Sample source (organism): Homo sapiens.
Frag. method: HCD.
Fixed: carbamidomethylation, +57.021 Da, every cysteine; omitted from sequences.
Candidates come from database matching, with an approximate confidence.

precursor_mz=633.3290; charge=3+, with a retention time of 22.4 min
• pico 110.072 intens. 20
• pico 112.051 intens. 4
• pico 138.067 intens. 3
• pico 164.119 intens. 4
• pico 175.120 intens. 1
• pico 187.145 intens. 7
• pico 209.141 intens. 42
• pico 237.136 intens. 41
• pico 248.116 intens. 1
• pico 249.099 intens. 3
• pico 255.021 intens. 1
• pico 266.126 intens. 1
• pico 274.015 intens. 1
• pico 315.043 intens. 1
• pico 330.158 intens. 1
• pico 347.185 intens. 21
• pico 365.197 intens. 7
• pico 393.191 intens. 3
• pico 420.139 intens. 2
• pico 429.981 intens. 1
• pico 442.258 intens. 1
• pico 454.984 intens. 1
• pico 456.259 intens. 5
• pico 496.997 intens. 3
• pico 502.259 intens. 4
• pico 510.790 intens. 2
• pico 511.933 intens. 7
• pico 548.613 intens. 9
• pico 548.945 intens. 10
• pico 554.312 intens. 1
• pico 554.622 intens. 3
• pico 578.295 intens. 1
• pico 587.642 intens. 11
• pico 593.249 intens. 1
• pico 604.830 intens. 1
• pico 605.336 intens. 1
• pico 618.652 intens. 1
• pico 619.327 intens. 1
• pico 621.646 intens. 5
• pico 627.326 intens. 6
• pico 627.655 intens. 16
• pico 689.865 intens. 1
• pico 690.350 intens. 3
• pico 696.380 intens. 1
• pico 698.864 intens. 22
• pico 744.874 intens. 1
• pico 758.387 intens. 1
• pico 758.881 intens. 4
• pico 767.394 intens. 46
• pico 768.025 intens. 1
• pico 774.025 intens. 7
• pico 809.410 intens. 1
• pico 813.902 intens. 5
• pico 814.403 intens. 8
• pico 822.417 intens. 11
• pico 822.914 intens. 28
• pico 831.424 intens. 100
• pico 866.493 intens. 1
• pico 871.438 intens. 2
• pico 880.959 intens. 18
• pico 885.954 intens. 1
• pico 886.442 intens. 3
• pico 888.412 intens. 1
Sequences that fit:
1. HVQHMGTSHGITRPSPR (0.99)
Modifications: none
Elemental formula: C79H128N30O23S
Precursor neutral mass: 1896.965 Da
Residues whose order the peaks leave open: M5-G6, G10-R13, P14-S15
Identified fragments: 175.120 y1, 456.259 y4, 442.258 y8++, 510.790 y9++, 554.312 y10++, 604.830 y11++, 698.864 y13++, 767.394 y14++, 511.933 y14+++, 831.424 y15++, 554.622 y15+++, 880.959 y16++, 587.642 y16+++, 237.136 b2, 365.197 b3, 502.259 b4, 813.902 b15++, 696.380 y6-NH3, 866.493 y8-NH3, 689.865 y13-H2O++, 690.350 y13-NH3++, 758.387 y14-H2O++, 758.881 y14-NH3++, 822.417 y15-H2O++, 822.914 y15-NH3++, 347.185 b3-H2O, 209.141 a2, 627.326 parent-H2O+++, 627.655 parent-NH3+++, 266.126 int. QH, 110.072 imm(H), 605.336 y11++ isotope, 814.403 b15++ isotope